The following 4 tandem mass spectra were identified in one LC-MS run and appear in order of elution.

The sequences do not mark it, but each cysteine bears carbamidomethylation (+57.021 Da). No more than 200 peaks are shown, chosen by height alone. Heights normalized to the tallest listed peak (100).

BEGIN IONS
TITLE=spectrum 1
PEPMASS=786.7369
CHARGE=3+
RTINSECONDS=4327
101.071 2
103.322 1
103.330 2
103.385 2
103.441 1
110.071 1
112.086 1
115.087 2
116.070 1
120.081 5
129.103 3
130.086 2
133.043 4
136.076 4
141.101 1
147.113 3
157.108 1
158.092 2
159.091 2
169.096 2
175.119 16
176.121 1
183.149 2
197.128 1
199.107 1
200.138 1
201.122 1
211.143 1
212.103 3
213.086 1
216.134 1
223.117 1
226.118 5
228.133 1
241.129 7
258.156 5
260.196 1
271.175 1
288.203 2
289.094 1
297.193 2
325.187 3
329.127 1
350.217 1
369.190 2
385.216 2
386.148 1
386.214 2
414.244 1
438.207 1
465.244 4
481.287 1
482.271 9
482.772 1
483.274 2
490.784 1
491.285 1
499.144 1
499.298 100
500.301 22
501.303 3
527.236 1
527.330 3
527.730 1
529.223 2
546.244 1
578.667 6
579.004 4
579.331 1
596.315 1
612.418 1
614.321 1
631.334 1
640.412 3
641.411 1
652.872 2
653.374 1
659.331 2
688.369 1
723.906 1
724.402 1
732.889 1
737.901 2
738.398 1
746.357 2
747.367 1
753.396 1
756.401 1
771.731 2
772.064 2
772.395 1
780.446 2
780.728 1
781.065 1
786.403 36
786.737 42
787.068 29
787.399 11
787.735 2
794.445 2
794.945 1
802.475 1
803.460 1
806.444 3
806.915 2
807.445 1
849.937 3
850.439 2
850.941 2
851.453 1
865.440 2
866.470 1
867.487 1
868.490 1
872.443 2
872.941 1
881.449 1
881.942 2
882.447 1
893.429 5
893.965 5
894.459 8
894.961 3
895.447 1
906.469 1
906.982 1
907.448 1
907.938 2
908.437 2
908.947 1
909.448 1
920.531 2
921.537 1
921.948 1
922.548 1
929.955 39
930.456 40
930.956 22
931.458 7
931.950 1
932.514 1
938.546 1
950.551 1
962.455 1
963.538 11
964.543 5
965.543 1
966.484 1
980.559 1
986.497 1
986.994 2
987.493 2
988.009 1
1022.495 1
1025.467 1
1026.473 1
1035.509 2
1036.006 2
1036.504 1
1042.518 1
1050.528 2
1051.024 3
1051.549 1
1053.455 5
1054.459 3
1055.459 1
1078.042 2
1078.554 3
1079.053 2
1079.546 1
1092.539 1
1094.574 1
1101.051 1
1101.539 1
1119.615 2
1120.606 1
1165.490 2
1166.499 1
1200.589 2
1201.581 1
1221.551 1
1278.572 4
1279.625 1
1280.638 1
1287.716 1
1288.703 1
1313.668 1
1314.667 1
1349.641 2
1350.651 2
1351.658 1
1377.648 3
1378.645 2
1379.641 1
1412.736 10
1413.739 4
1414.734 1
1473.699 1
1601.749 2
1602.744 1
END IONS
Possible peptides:
1. TRQCLSFCPAGVPIRDPNIR picked at isotope +1 (high)
Elemental formula: C100H165N33O29S2; Theoretical neutral mass: 2356.1892 Da; Bonds covered: 14 of 19
Explained peaks: y4 (499.298); p³⁺ iso1 (786.737); b16²⁺ iso1 (930.456); b16²⁺ (929.955); p³⁺ (786.403); p³⁺ iso2 (787.068); y4 iso1 (500.301); b16²⁺ iso2 (930.956); y1 (175.119); y8-NH3 (963.538); p³⁺ iso3 (787.399); y4-NH3 (482.271); b2-NH3 (241.129); b16²⁺ iso3 (931.458); int PAG (226.118); y8-NH3 iso1 (964.543); b8 (1053.455); imm F (120.081); b2 (258.156); b7 (893.429); imm C(cam) (133.043); b11 (1278.572); int PN (212.103); b8 iso1 (1054.459); int PNI (325.187); y15²⁺ (849.937); y4 iso2 (501.303); y18²⁺ iso1 (1051.024); b12 (1377.648); int PI-CO (183.149); a12 (1349.641); b18²⁺ (1035.509); y15²⁺ iso1 (850.439); b5 (659.331); y2 (288.203); a7 (865.440); b6 (746.357); y17²⁺ iso1 (986.994); y15²⁺ iso2 (850.941); y12²⁺ (652.872); y4-NH3 iso1 (483.274); y18²⁺ (1050.528); imm Q (101.071); b3-NH3 (369.190); b15²⁺ (872.443); b18²⁺ iso1 (1036.006); b3 (386.214); y10-NH3 (1119.615); y3-NH3 (385.216); b4-NH3 (529.223); y17²⁺ iso2 (987.493); b12 iso1 (1378.645); int PA (169.096); a12 iso1 (1350.651); y1-NH3 (158.092); y2-NH3 (271.175); y8²⁺ (490.784); y12-NH3 (1287.716); y8-NH3 iso2 (965.543); y8 (980.559); y5 (614.321); y12²⁺ iso1 (653.374); imm R-NH3 (112.086); a8 (1025.467); b8²⁺ (527.236); y17²⁺ (986.497); b15²⁺ iso1 (872.941); int PI (211.143); b18²⁺ iso2 (1036.504); y4-H2O (481.287); y6-NH3 (753.396); y8²⁺ iso1 (491.285); int PA-CO (141.101); int QC (289.094); b6 iso1 (747.367); b12 iso2 (1379.641); b7-H2O²⁺ (438.207); b8 iso2 (1055.459); int CPAG (386.148); y1-H2O (157.108); int CPA (329.127); y1 iso1 (176.121); b4 (546.244); int DP (213.086); p-NH3³⁺ iso1 (781.065); int NI (228.133); b10 (1221.551); int LS (201.122); p-NH3³⁺ (780.728); y5-H2O (596.315); a8 iso1 (1026.473); y13²⁺ (732.889); int VP (197.128); int NI-CO (200.138); a12 iso2 (1351.658); a5 (631.334)

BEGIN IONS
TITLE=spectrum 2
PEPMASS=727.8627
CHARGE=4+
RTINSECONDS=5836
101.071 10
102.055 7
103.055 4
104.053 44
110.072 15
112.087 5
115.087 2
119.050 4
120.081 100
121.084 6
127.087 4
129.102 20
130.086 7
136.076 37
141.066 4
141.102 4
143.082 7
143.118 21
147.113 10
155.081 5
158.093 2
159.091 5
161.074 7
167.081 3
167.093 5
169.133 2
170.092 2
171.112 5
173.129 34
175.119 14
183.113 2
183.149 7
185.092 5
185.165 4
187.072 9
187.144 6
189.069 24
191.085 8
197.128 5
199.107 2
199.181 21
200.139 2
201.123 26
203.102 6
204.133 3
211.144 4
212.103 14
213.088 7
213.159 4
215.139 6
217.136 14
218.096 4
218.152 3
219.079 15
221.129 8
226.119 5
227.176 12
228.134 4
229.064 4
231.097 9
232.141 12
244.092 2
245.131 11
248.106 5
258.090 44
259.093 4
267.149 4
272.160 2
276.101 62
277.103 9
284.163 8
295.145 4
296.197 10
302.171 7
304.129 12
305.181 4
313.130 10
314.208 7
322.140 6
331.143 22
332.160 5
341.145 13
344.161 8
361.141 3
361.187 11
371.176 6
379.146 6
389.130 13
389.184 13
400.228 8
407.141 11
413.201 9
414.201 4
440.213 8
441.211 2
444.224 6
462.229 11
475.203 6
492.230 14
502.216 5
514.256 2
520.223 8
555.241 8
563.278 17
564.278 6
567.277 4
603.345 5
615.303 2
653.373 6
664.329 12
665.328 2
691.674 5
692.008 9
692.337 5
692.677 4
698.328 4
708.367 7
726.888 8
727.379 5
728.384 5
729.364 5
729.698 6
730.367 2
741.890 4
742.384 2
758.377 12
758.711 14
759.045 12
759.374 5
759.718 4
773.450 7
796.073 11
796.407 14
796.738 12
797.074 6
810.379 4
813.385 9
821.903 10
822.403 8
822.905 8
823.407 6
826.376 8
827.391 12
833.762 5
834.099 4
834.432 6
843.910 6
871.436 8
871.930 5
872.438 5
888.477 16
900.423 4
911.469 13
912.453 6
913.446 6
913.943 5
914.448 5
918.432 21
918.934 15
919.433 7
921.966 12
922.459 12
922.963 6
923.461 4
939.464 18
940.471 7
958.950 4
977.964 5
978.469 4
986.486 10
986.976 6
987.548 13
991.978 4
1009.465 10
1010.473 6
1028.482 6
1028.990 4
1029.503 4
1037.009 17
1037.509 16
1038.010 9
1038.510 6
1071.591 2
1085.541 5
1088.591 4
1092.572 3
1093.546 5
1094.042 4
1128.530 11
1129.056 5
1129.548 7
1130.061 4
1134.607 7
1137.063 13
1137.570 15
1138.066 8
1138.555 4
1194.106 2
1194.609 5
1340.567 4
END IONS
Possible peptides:
1. MGSMIISLTETVCATNLCNRPRPGAR picked at isotope +3 (high)
Elemental formula: C118H205N39O38S4; Theoretical neutral mass: 2904.4191 Da; Bonds covered: 14 of 25
Explained peaks: b3 (276.101); b3-H2O (258.090); imm M (104.053); b2 (189.069); int VCA (331.143); y18²⁺ (1037.009); y18²⁺ iso1 (1037.509); y20²⁺ iso1 (1137.570); y21³⁺ iso1 (796.407); y1 (175.119); y20³⁺ iso1 (758.711); a5 (492.230); y20²⁺ (1137.063); b4-H2O (389.130); int GSMI (389.184); y20³⁺ (758.377); y21³⁺ iso2 (796.738); y16²⁺ (921.966); y20³⁺ iso2 (759.045); b4 (407.141); y21³⁺ (796.073); int IIS-H2O (296.197); y14²⁺ (821.903); y17²⁺ (986.486); y14-NH3²⁺ (813.385); y18³⁺ iso1 (692.008); y18²⁺ iso2 (1038.010); b3 iso1 (277.103); y14²⁺ iso1 (822.403); y14²⁺ iso2 (822.905); y4 (400.228); y20²⁺ iso2 (1138.066); b5 (520.223); y15²⁺ (871.436); imm E (102.055); a2 (161.074); int IIS (314.208); int SLT (302.171); y18-NH3²⁺ (1028.482); y22³⁺ iso2 (834.432); y21³⁺ iso3 (797.074); y16-NH3²⁺ (913.446); a4 (379.146); y14²⁺ iso3 (823.407); y18²⁺ iso3 (1038.510); y20³⁺ iso3 (759.374); y22³⁺ (833.762); y18³⁺ iso2 (692.337); b5-H2O (502.216); a3 (248.106); y15²⁺ iso1 (871.930); y18³⁺ (691.674); int PGA (226.119); y16-NH3²⁺ iso2 (914.448); y15²⁺ iso2 (872.438); imm R-NH3 (112.087); y19²⁺ (1093.546); y17-NH3²⁺ (977.964); y16-NH3²⁺ iso1 (913.943); y13²⁺ (741.890); y18-NH3²⁺ iso1 (1028.990); y17-NH3²⁺ iso1 (978.469); b3-H2O iso1 (259.093); y19²⁺ iso1 (1094.042); y18³⁺ iso3 (692.677); y22³⁺ iso1 (834.099); y1-NH3 (158.093); b6-H2O (615.303)

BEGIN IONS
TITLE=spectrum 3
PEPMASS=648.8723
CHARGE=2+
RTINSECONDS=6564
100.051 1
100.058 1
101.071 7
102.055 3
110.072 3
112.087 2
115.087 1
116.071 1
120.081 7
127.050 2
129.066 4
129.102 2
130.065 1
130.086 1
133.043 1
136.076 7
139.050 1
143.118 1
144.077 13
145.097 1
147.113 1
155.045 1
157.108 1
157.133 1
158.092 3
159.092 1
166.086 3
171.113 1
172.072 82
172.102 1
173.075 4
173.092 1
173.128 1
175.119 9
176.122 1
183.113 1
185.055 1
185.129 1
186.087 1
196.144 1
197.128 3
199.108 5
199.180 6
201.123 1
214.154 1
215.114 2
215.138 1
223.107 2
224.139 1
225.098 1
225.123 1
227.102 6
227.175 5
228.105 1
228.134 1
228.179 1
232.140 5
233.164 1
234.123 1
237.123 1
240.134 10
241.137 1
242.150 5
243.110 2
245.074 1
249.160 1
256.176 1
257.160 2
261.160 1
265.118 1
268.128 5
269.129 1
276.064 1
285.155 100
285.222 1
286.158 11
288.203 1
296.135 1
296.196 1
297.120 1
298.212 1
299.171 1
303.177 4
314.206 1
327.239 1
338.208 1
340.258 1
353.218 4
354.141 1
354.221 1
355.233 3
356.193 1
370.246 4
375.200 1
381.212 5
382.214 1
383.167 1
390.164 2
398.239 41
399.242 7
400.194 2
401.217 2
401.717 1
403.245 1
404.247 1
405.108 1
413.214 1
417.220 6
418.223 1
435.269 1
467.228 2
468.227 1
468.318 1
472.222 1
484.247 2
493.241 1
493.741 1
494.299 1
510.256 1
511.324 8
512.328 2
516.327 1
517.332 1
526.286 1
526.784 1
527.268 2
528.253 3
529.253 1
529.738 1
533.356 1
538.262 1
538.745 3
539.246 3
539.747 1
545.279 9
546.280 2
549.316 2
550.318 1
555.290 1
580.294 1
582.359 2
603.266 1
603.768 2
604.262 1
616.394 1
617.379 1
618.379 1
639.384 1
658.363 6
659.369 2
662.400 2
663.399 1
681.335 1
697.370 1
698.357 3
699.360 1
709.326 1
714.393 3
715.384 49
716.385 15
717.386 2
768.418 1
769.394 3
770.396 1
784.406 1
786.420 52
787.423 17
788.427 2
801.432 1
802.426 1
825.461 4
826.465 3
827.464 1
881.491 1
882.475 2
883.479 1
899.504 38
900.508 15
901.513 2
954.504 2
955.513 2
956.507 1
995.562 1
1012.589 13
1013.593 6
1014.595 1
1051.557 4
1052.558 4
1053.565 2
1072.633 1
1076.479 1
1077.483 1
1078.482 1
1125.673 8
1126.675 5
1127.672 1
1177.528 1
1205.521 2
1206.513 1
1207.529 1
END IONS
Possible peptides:
1. [Carbamyl]-QLLLAGLQNAGR (fairly high)
Elemental formula: C55H97N19O17; Theoretical neutral mass: 1295.7310 Da; Bonds covered: 11 of 11
Explained peaks: b2 (285.155); b1 (172.072); y8 (786.420); y7 (715.384); b3 (398.239); y9 (899.504); y8 iso1 (787.423); y9 iso1 (900.508); y7 iso1 (716.385); a1 (144.077); y10 (1012.589); b2 iso1 (286.158); y5 (545.279); y1 (175.119); y11 (1125.673); b4 (511.324); b3 iso1 (399.242); imm Q (101.071); y6 (658.363); y10 iso1 (1013.593); y4 (417.220); int LL-CO (199.180); int LL (227.175); b3-NH3 (381.212); y11 iso1 (1126.675); b2-NH3 (268.128); int LQ (242.150); y2 (232.140); int AG (129.066); b1 iso1 (173.075); y3 (303.177); a3 (370.246); y1-NH3 (158.092); y5-NH3 (528.253); y8-NH3 (769.394); int LLAG (355.233); y7-NH3 (698.357); y4-NH3 (400.194); y5 iso1 (546.280); y8 iso2 (788.427); a2 (257.160); imm R-NH3 (112.087); y6 iso1 (659.369); int QN (243.110); y9 iso2 (901.513); y9-NH3 (882.475); b5 (582.359); b4 iso1 (512.328); y2-NH3 (215.114); y7 iso2 (717.386); int LQ-CO (214.154); int GLQ (299.171); int LA-CO (157.133); int LLL (340.258); y4 iso1 (418.223); int LQN (356.193); y7-NH3 iso1 (699.360); b6 (639.384); int LA (185.129); int NA (186.087); y1-H2O (157.108); int GL (171.113); y9-NH3 iso1 (883.479); y1 iso1 (176.122); int GL-CO (143.118); b4-NH3 (494.299); int LL iso1 (228.179); y10-NH3 (995.562); b3-NH3 iso1 (382.214); y8-NH3 iso1 (770.396); y10 iso2 (1014.595); int LLA (298.212); y11 iso2 (1127.672); int GLQN (413.214); b2-NH3 iso1 (269.129); y5-NH3 iso1 (529.253)

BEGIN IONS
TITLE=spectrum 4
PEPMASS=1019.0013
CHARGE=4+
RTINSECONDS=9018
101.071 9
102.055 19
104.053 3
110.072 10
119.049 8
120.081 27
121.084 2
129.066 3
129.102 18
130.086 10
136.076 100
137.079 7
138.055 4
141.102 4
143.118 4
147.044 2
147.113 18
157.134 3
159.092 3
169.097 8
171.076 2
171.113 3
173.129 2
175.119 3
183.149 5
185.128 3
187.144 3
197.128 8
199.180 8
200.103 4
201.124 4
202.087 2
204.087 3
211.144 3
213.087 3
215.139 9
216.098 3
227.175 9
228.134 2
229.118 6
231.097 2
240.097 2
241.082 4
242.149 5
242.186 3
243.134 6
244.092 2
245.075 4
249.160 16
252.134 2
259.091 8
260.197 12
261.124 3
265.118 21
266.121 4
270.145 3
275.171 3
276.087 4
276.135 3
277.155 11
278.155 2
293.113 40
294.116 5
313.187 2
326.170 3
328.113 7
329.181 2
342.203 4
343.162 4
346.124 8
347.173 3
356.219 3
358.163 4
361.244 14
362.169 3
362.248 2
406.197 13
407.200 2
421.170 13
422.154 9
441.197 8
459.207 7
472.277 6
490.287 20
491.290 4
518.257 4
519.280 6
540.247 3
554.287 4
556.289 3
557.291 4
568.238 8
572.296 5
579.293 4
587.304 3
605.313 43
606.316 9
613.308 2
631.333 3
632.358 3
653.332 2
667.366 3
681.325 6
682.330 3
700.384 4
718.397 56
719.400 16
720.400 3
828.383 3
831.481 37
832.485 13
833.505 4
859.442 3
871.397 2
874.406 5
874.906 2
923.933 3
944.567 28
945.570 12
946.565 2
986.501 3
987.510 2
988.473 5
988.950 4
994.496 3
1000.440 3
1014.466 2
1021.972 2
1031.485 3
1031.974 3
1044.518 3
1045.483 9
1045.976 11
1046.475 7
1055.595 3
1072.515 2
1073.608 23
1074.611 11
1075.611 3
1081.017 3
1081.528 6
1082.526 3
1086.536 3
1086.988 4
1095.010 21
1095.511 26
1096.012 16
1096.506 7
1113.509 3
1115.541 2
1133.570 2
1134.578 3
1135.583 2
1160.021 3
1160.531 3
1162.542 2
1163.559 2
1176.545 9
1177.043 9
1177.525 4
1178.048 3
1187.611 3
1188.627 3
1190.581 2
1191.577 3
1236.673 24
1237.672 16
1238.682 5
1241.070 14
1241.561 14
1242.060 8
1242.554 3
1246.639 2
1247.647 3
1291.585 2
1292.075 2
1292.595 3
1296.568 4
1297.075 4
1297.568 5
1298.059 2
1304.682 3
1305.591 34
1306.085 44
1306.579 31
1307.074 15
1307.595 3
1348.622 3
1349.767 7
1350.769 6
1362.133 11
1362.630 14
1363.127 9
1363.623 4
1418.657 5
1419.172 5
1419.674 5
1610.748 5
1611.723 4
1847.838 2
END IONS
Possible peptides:
1. YEQFIFADHTNMIHVENVYEEILYEILLDETLK picked at isotope +1 (high)
Elemental formula: C188H279N41O58S; Theoretical neutral mass: 4070.9863 Da; Bonds covered: 25 of 32
Explained peaks: imm Y (136.076); y6 (718.397); b21²⁺ iso1 (1306.085); y5 (605.313); b2 (293.113); y7 (831.481); b21²⁺ (1305.591); b21²⁺ iso2 (1306.579); y8 (944.567); imm F (120.081); b18²⁺ iso1 (1095.511); y10 (1236.673); y9 (1073.608); a2 (265.118); b18²⁺ (1095.010); y4 (490.287); imm E (102.055); y1 (147.113); y1-H2O (129.102); int LY-CO (249.160); y6 iso1 (719.400); y10 iso1 (1237.672); b18²⁺ iso2 (1096.012); b21²⁺ iso3 (1307.074); y3 (361.244); b20²⁺ iso1 (1241.561); b20²⁺ (1241.070); b22²⁺ iso1 (1362.630); int LYE (406.197); y7 iso1 (832.485); b3 (421.170); y8 iso1 (945.570); y2 (260.197); int LY (277.155); b17²⁺ iso1 (1045.976); b22²⁺ (1362.133); y9 iso1 (1074.611); imm H (110.072); y1-NH3 (130.086); b19²⁺ iso1 (1177.043); int YEE (422.154); y5 iso1 (606.316); b19²⁺ (1176.545); b17²⁺ (1045.483); imm Q (101.071); b22²⁺ iso2 (1363.127); int TL (215.139); int IL (227.175); int TL-H2O (197.128); int IL-CO (199.180); int DET (346.124); b20²⁺ iso2 (1242.060); int EE (259.091); b4 (568.238); imm Y iso1 (137.079); int LDET (459.207); b17²⁺ iso2 (1046.475); b18²⁺ iso3 (1096.506); int DET-H2O (328.113); y11 (1349.767); int EILY (519.280); y4-H2O (472.277); int VE (229.118); y11 iso1 (1350.769); int EI (243.134); b5 (681.325); b13 (1610.748); b14²⁺ (874.406); b21-H2O²⁺ iso2 (1297.568); y10 iso2 (1238.682); b2 iso1 (294.116); b23²⁺ (1418.657); int VEN (343.162); int LLD (342.203); b22²⁺ iso3 (1363.623); int DE (245.075); b21-H2O²⁺ iso1 (1297.075); y4 iso1 (491.290); int LDE (358.163); int VE-CO (201.124); int EE-H2O (241.082); a2 iso1 (266.121); b21-H2O²⁺ (1296.568); y6-H2O (700.384); int EIL (356.219); int TL-CO (187.144); y9-H2O (1055.595); b6 (828.383); b20²⁺ iso3 (1242.554); b5 iso1 (682.330); y9 iso2 (1075.611); int ET-H2O (213.087); y5-H2O (587.304); int QF (276.135); a4 (540.247); b15²⁺ (923.933); imm M (104.053); int TN (216.098); y6 iso2 (720.400); y2-H2O (242.186); int LYE iso1 (407.200); b14²⁺ iso1 (874.906); a5 (653.332); y8 iso2 (946.565); int LY iso1 (278.155); y3 iso1 (362.248); imm F iso1 (121.084); int EN (244.092); b21-H2O²⁺ iso3 (1298.059); int ET (231.097); b8 (1014.466)

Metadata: The study covers Homo sapiens and Mus musculus. Sample conditions: strain: Pan02 (pancreatic cancer cell line); material: exosomes from cell culture supernatant; extract: sequential ultracentrifugation, tryptic digest. Cleavage enzyme: trypsin. Method used for fragmentation: HCD.